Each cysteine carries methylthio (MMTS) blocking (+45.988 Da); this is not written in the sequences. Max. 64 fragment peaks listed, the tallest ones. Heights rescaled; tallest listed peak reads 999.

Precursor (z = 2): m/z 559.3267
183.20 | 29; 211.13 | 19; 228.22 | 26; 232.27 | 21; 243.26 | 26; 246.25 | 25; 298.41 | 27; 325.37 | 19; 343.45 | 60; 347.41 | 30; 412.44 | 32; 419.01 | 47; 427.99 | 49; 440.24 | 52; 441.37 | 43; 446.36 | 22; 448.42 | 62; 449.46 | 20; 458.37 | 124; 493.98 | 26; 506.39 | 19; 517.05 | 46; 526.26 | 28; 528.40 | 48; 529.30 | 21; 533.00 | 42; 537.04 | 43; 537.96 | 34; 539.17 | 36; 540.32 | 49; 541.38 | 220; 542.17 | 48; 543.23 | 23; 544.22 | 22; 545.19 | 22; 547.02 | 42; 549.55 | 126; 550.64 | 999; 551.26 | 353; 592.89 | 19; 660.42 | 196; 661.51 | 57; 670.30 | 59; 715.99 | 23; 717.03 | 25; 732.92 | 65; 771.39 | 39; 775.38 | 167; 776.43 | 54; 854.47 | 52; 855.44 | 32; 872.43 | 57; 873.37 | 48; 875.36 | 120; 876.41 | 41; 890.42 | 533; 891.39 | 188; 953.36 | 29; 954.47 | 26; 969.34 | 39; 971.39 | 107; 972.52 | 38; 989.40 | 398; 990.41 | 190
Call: KVN[Deamidated]DVLTTVK (confidence 98%)
Formula: C49H88N12O17; Mass error: -0.2 ppm; Matched intensity: 68%; Backbone bonds with an ion: 8 of 9; Source protein: SP33.23 (A0A7S5HGA9); Taxon: Bemisia tabaci; Order taken from the database: V5-L6
Interpreted peaks:
183.20 | 29 [n/a]; 211.13 | 19 [b2-NH3]; 228.22 | 26 [n/a]; 232.27 | 21 [n/a]; 243.26 | 26 [n/a]; 246.25 | 25 [y2]; 298.41 | 27 [n/a]; 325.37 | 19 [n/a]; 343.45 | 60 [n/a]; 347.41 | 30 [n/a]; 412.44 | 32 [n/a]; 419.01 | 47 [n/a]; 427.99 | 49 [n/a]; 440.24 | 52 [b4-H2O]; 441.37 | 43 [n/a]; 446.36 | 22 [n/a]; 448.42 | 62 [y4]; 449.46 | 20 [y4 isotope]; 458.37 | 124 [b4]; 493.98 | 26 [n/a]; 506.39 | 19 [n/a]; 517.05 | 46 [n/a]; 526.26 | 28 [n/a]; 528.40 | 48 [n/a]; 529.30 | 21 [n/a]; 533.00 | 42 [n/a]; 537.04 | 43 [n/a]; 537.96 | 34 [n/a]; 539.17 | 36 [b5-H2O]; 540.32 | 49 [b5-NH3]; 541.38 | 220 [n/a]; 542.17 | 48 [n/a]; 543.23 | 23 [n/a]; 544.22 | 22 [n/a]; 545.19 | 22 [n/a]; 547.02 | 42 [n/a]; 549.55 | 126 [n/a]; 550.64 | 999 [prec-H2O 2+]; 551.26 | 353 [prec-NH3 2+]; 592.89 | 19 [n/a]; 660.42 | 196 [y6]; 661.51 | 57 [y6 isotope]; 670.30 | 59 [b6]; 715.99 | 23 [n/a]; 717.03 | 25 [n/a]; 732.92 | 65 [n/a]; 771.39 | 39 [b7]; 775.38 | 167 [y7]; 776.43 | 54 [y7 isotope]; 854.47 | 52 [b8-H2O]; 855.44 | 32 [n/a]; 872.43 | 57 [n/a]; 873.37 | 48 [n/a]; 875.36 | 120 [n/a]; 876.41 | 41 [n/a]; 890.42 | 533 [y8]; 891.39 | 188 [y8 isotope]; 953.36 | 29 [n/a]; 954.47 | 26 [n/a]; 969.34 | 39 [n/a]; 971.39 | 107 [b9]; 972.52 | 38 [n/a]; 989.40 | 398 [y9]; 990.41 | 190 [y9 isotope]

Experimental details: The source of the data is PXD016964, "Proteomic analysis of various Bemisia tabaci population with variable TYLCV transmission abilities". Sample species: Bemisia tabaci. The sample: material: whole adult insects; medium: cotton seedlings. Enzymatic digestion was performed using trypsin. Recorded on LTQ Orbitrap Velos. Low-resolution MS/MS; allow 0.5 m/z on fragment masses.